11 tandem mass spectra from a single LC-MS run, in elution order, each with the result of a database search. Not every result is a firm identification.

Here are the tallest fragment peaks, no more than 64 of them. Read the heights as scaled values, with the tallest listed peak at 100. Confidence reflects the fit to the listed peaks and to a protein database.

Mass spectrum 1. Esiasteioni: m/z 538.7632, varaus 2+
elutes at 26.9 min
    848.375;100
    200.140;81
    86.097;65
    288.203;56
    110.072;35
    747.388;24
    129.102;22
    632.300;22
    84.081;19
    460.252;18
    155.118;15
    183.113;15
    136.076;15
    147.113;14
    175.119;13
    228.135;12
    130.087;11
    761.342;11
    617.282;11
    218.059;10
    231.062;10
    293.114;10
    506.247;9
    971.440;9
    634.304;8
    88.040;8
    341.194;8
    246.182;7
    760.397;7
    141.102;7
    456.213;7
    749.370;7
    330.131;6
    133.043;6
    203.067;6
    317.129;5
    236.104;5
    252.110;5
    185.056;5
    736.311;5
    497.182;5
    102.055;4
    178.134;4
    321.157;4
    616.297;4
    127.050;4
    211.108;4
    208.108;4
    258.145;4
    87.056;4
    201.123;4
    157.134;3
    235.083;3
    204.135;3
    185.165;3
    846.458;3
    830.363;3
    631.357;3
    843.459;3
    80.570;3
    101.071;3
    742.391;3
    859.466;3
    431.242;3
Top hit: NISEGDGDLR as its M+1 isotope
Estimated confidence: 0.85
Calculated mass: 1074.4942 Da
Share of listed intensity explained: 53%
Bonds covered: 6 of 9
Assigned peaks:
- imm(L/I), 86.097
- a(1), 87.056
- imm(D), 88.040
- imm(E), 102.055
- y(1), 175.119
- int(IS-H2O), 183.113
- a(2), 200.140
- int(IS), 201.123
- b(2)-NH3, 211.108
- b(2), 228.135
- y(2), 288.203
- y(4), 460.252
- y(6), 632.300
- y(7), 761.342
- y(8)-H2O, 830.363
- y(8), 848.375
Looks chimeric with: DDVIQTEEK (2+, m/z 538.76): y(1) 147.113, b(2) 231.062, b(3) 330.131, y(4) 506.247, y(5) 634.304, y(6) 747.388, y(7) 846.458

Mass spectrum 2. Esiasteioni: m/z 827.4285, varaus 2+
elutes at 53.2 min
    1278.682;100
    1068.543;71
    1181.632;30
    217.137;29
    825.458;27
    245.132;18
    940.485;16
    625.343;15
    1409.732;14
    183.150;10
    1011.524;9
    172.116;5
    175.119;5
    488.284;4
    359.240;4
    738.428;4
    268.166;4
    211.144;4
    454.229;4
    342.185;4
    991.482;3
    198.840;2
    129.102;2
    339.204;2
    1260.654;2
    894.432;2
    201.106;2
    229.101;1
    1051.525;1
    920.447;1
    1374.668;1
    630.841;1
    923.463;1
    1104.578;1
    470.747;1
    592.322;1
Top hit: MIMPLGADSIHEAIR
Estimated confidence: 0.99
Calculated mass: 1652.8378 Da
Share of listed intensity explained: 95%
Bonds covered: 12 of 14
Specificity: one end was not made by the enzyme
Assigned peaks:
- y(1), 175.119
- int(PL-CO), 183.150
- int(MP-CO), 201.106
- int(PL), 211.144
- a(2), 217.137
- int(MP), 229.101
- b(2), 245.132
- int(PLG), 268.166
- int(PLGA), 339.204
- int(IMP), 342.185
- y(3), 359.240
- int(PLGAD), 454.229
- y(8)^2, 470.747
- y(4), 488.284
- y(5), 625.343
- y(12)-H2O^2, 630.841
- y(6), 738.428
- y(7), 825.458
- y(8)-NH3, 923.463
- y(8), 940.485
- y(9), 1011.524
- y(10)-NH3, 1051.525
- y(10), 1068.543
- y(11), 1181.632
- y(12), 1278.682
- y(13), 1409.732

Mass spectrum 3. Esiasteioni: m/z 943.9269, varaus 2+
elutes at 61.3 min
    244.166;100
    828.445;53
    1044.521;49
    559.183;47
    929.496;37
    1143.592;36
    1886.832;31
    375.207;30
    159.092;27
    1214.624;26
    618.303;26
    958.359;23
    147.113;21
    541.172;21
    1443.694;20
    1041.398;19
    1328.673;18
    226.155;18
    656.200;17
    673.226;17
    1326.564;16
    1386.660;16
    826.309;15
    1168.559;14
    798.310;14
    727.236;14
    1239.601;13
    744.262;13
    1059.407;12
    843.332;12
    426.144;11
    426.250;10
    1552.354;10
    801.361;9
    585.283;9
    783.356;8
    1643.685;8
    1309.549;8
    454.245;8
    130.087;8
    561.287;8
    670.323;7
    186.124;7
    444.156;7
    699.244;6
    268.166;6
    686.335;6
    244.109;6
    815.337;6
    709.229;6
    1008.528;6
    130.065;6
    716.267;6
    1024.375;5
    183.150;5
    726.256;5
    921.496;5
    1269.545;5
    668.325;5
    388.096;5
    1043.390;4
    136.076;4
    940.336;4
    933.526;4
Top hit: C[Pyro-carbamidomethyl]DGKDNAVDTPIGWMPK
Estimated confidence: 0.70
Assigned peaks:
- y(1)-NH3, 130.087
- y(1), 147.113
- imm(W), 159.092
- int(GK), 186.124
- y(2)-H2O, 226.155
- int(GW), 244.109
- y(2), 244.166
- int(PIG), 268.166
- y(3), 375.207
- b(4)-H2O, 426.144
- b(4), 444.156
- int(PIGW), 454.245
- b(5)-H2O, 541.172
- b(5), 559.183
- y(4), 561.287
- int(PIGWM), 585.283
- y(5), 618.303
- b(6)-NH3, 656.200
- b(6), 673.226
- a(7), 716.267
- b(7)-H2O, 726.256
- b(7)-NH3, 727.236
- b(7), 744.262
- a(8), 815.337
- b(8)-NH3, 826.309
- y(7), 828.445
- b(8), 843.332
- y(8), 929.496
- b(9), 958.359
- b(10)-H2O, 1041.398
- y(9), 1044.521
- b(10), 1059.407
- y(10), 1143.592
- y(11), 1214.624
- b(12), 1269.545
- b(13)-NH3, 1309.549
- b(13), 1326.564
- y(12), 1328.673
- y(13), 1443.694
- b(15), 1643.685

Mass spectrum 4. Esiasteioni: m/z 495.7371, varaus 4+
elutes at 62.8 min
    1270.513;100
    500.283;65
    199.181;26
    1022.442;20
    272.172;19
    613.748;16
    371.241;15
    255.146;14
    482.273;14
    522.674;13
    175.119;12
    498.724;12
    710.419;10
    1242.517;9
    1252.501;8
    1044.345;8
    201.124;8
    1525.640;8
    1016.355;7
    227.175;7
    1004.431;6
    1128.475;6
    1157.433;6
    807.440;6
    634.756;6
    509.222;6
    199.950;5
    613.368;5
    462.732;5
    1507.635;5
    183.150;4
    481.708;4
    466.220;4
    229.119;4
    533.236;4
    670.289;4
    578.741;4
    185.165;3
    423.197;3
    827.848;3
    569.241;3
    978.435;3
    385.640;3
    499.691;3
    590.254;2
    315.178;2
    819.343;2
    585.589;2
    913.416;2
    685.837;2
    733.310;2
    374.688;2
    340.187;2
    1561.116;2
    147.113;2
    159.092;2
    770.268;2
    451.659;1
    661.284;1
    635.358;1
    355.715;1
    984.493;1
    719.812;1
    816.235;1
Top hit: LIVESGLMDC[Carbamidomethyl]NPIEVPR with a calcium ion in place of two protons (+37.947 Da) (unlocalised)
Estimated confidence: 0.90
Assigned peaks:
- y(1), 175.119
- a(2), 199.181
- int(VE-CO), 201.124
- b(2), 227.175
- int(VE), 229.119
- y(2)-NH3, 255.146
- y(2), 272.172
- int(PIE), 340.187
- y(6)^2, 355.715
- y(3), 371.241
- y(4)-H2O, 482.273
- y(4), 500.283
- y(9)^2, 569.241
- y(5), 613.368
- y(10)^2, 634.756
- y(6), 710.419
- y(12)^2, 719.812
- y(7)-NH3, 807.440
- y(14)-NH3^2, 819.343
- y(14)^2, 827.848
- b(9)-H2O, 978.435
- y(8), 984.493
- a(11), 1242.517
- b(11)-H2O, 1252.501
- b(11), 1270.513
- y(13)-H2O, 1507.635
- y(13), 1525.640

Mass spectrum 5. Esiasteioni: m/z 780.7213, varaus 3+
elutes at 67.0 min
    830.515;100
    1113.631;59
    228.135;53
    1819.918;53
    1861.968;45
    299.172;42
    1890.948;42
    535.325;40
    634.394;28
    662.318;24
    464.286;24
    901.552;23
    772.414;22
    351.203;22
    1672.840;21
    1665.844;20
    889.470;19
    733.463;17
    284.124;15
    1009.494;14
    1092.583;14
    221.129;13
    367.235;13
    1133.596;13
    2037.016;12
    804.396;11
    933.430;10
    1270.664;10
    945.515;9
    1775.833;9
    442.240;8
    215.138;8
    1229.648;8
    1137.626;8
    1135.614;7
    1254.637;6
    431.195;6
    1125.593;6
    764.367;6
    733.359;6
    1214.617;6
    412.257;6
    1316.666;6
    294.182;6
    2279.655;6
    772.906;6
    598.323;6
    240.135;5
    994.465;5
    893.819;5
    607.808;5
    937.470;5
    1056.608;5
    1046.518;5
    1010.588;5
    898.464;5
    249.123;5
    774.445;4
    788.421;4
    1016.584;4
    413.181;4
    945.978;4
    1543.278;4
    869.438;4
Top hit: EATFAFEGGISHFVQYLHGTK as its M+1 isotope
Estimated confidence: 0.99
Calculated mass: 2338.1382 Da
Share of listed intensity explained: 25%
Bonds covered: 8 of 20
Assigned peaks:
- int(GGI), 228.135
- b(3)-H2O, 284.124
- b(4)-H2O, 431.195
- y(4), 442.240
- y(17)-NH3^2, 937.470
- y(8), 945.515
- y(17)^2, 945.978
- y(9), 1092.583
- y(10), 1229.648
- y(11), 1316.666
- y(15), 1672.840
- y(16), 1819.918
- y(17), 1890.948

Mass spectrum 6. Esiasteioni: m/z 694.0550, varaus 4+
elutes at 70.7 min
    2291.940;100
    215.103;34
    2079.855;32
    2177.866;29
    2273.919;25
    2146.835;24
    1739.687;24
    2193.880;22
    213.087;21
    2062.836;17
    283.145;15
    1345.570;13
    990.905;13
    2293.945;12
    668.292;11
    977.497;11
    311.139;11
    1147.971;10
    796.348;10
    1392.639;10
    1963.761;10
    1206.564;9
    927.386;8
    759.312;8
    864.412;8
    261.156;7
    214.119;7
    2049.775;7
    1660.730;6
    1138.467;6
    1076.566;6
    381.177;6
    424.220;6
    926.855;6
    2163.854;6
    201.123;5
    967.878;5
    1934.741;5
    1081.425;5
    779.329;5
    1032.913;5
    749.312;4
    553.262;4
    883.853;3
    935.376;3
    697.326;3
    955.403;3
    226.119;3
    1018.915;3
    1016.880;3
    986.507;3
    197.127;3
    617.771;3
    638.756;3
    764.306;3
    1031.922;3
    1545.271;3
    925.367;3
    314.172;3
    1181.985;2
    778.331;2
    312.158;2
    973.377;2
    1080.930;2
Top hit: no reliable match

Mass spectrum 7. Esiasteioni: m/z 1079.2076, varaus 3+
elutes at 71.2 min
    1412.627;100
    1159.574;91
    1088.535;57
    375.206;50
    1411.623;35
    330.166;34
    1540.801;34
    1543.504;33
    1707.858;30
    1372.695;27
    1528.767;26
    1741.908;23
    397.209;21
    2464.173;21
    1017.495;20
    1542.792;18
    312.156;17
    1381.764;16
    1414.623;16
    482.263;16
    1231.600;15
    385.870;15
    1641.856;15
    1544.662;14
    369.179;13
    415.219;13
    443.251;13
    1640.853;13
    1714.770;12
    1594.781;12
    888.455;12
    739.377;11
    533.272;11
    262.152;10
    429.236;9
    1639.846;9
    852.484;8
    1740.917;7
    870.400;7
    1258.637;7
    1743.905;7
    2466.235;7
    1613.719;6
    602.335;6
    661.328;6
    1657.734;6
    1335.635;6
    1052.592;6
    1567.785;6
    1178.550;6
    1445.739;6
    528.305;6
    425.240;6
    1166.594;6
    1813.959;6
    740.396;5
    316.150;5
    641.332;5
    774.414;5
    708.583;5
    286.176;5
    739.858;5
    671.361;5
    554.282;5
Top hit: ADLGAYQNRLEYTVIGVNVAAENLQAAESR
Estimated confidence: 0.90
Calculated mass: 3234.6269 Da
Share of listed intensity explained: 34%
Bonds covered: 14 of 29
Assigned peaks:
- y(2), 262.152
- y(5), 533.272
- y(6), 661.328
- b(13)-NH3^2, 739.858
- y(7), 774.414
- y(8), 888.455
- y(9), 1017.495
- y(10), 1088.535
- y(11), 1159.574
- b(11), 1231.600
- y(12), 1258.637
- y(13), 1372.695
- y(15), 1528.767
- b(14), 1594.781
- y(16), 1641.856
- b(15), 1707.858
- y(17), 1740.917

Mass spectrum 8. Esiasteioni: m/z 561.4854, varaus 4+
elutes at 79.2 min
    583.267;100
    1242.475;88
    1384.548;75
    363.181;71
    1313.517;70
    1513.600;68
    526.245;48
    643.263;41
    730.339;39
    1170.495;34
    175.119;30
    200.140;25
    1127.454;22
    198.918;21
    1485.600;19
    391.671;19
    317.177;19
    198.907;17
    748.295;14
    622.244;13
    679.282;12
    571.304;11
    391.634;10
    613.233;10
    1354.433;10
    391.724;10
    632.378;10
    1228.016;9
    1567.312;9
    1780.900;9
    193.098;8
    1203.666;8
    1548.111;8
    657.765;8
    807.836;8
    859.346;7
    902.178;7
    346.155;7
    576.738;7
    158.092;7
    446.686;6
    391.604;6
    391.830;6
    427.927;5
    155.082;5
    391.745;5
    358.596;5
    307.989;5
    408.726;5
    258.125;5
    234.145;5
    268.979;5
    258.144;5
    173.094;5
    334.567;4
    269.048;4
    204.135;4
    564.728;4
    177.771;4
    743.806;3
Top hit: GPAWSNSLFEDAAEFGYGMR + a calcium ion in place of two protons (+37.947 Da) (site open)
Estimated confidence: 0.90
Assigned peaks:
- b(2), 155.082
- y(1)-NH3, 158.092
- y(1), 175.119
- int(AW), 258.125
- y(3)-NH3, 346.155
- y(3), 363.181
- y(4), 526.245
- y(5), 583.267
- y(6), 730.339
- b(10), 1127.454
- b(11), 1242.475
- b(12), 1313.517
- b(13), 1384.548
- a(14), 1485.600
- b(14), 1513.600

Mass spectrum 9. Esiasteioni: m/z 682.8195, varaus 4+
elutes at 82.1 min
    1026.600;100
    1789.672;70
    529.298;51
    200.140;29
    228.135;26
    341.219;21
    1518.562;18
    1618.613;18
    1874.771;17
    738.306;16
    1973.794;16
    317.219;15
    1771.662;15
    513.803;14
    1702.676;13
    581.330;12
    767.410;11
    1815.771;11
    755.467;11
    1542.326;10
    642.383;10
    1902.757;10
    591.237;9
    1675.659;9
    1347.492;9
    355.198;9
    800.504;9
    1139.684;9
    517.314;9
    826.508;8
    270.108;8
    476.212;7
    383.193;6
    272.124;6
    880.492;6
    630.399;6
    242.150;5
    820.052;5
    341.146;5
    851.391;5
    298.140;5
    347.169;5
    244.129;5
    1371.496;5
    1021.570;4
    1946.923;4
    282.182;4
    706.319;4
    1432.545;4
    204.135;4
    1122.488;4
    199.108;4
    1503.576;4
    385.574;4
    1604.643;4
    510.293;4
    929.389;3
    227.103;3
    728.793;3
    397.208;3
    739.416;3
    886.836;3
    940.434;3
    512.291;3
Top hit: DGVFSEFFHVNDADGNLALIPDGIK, carrying a calcium ion in place of two protons (+37.947 Da) at an undetermined site
Estimated confidence: 0.90
Assigned peaks:
- a(3), 244.129
- int(PDG), 270.108
- b(3), 272.124
- y(3), 317.219
- int(IPDG), 383.193
- y(5), 529.298
- y(6), 642.383
- y(7), 755.467
- y(8), 826.508
- b(16)-NH3^2, 886.836
- b(12), 1432.545
- b(13), 1503.576
- b(14), 1618.613
- b(16)-H2O, 1771.662
- b(16), 1789.672
- a(17), 1874.771
- b(17), 1902.757
- y(18), 1946.923
- b(18), 1973.794

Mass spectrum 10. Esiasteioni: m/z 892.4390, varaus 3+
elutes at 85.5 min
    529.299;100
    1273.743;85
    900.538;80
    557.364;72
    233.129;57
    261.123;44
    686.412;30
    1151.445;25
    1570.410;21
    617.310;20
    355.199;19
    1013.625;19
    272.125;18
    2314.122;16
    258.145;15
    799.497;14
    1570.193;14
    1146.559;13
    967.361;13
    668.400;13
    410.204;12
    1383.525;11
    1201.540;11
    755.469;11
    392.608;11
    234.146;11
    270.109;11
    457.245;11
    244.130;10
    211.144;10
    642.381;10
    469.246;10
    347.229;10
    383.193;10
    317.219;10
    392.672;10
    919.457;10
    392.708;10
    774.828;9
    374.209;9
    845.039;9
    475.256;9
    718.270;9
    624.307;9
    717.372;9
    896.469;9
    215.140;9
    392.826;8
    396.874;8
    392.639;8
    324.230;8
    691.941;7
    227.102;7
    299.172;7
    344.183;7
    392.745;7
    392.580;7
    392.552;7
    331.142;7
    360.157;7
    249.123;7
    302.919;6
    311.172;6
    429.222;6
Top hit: VGDEEGMM[Oxidation]NFC[Carbamidomethyl]IPYITIEPIISK as its M+3 isotope
Estimated confidence: 0.80
Lower-ranked matches: VGDEEGM[Oxidation]MNFC[Carbamidomethyl]IPYITIEPIISK as its M+3 isotope [0.05]
Localization is not certain.
Assigned peaks under the best match:
- y(2), 234.146
- a(3), 244.130
- b(3), 272.125
- int(PII), 324.230
- int(TIE), 344.183
- y(3), 347.229
- int(IPY), 374.209
- int(PYIT), 475.256
- y(5), 557.364
- y(6)-H2O, 668.400
- y(6), 686.412
- b(7), 718.270
- y(7), 799.497
- y(8), 900.538
- y(9), 1013.625
- y(11), 1273.743

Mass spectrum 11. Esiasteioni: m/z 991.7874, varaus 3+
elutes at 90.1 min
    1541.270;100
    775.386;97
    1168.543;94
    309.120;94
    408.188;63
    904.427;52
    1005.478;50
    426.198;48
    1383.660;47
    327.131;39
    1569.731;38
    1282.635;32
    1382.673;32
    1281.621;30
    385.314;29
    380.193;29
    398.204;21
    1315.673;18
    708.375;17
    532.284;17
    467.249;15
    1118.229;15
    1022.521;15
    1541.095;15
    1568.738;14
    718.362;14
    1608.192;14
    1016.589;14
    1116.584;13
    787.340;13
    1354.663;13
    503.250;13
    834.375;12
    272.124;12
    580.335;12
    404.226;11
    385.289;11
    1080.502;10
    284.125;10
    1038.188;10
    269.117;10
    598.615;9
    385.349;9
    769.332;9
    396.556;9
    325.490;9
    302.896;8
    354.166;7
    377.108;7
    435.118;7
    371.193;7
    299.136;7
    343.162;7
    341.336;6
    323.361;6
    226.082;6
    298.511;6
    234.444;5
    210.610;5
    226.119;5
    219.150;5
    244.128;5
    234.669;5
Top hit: AN[Ammonia-loss]GTVYQGNPADYAWTLYTEGWGAGATR
Estimated confidence: 0.40
Assigned peaks:
- b(3), 226.082
- int(PAD), 284.125
- a(4), 299.136
- b(4)-H2O, 309.120
- b(4), 327.131
- a(5), 398.204
- y(4), 404.226
- b(5)-H2O, 408.188
- b(5), 426.198
- y(6), 532.284
- y(7), 718.362
- y(8), 775.386
- y(9), 904.427
- y(10), 1005.478
- y(11), 1168.543
- y(12), 1281.621
- y(12) 13C, 1282.635
- y(13), 1382.673
- y(14), 1568.738

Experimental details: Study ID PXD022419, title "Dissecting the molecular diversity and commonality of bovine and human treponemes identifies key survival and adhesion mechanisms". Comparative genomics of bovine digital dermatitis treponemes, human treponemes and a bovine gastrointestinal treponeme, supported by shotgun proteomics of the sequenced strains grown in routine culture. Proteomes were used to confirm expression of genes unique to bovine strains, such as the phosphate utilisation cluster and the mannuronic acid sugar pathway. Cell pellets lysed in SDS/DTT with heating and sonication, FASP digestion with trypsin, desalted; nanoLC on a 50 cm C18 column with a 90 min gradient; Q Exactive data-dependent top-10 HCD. Recorded for this sample: organism: Treponema phagedenis; material: cell pellet. Protease used: trypsin. Mass spectrometer used: Q Exactive.